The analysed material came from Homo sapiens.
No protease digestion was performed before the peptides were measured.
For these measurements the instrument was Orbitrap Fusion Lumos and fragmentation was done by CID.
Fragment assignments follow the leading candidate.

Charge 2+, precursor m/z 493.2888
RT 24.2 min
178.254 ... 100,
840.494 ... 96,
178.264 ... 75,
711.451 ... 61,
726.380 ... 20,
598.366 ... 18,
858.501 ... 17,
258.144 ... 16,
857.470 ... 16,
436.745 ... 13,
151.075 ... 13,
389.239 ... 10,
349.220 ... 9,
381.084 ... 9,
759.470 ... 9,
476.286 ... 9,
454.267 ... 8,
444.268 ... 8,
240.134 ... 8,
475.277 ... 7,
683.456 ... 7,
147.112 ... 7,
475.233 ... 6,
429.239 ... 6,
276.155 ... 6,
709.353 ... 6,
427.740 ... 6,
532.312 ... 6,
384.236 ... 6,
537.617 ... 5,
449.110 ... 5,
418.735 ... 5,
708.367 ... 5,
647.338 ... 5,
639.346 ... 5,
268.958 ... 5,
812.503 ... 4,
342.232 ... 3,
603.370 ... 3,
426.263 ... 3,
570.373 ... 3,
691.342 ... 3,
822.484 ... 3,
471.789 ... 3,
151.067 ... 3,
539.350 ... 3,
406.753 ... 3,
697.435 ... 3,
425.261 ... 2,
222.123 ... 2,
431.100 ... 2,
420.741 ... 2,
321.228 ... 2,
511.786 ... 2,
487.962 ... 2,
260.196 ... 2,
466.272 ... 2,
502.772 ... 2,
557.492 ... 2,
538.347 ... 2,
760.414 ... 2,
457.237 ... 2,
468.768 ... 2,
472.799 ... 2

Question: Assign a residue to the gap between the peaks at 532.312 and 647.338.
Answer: The gap comes to 115.026. The residue that fits is aspartate (D), residue mass 115.027.

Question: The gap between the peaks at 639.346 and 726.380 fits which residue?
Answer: Between the peaks lies a gap of 87.034, matching serine (S), for which the residue mass is 87.032.

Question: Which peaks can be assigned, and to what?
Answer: 260.196 -> y2 +KL | 532.312 -> y5 +NAS | 647.338 -> y6 +D | 760.414 -> y7 +L | 857.470 -> y8 +P | 429.239 -> y8++ | 454.267 -> b4 | 639.346 -> b6 +NA | 726.380 -> b7 +S | 427.740 -> b8++ +K | 258.144 -> y5-NH3++ | 321.228 -> b3-H2O | 708.367 -> b7-H2O | 709.353 -> b7-NH3 | 418.735 -> b8-H2O++

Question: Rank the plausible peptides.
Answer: KPLDNASKL
ID confidence: secure, 99%

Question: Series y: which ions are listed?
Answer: y2, y5, y6, y7 and y8.

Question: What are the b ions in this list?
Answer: b4, b6, b7 and b8.

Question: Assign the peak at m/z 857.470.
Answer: mz=857.470; ion=y8; description=the last 8 residues (PLDNASKL), charge 1+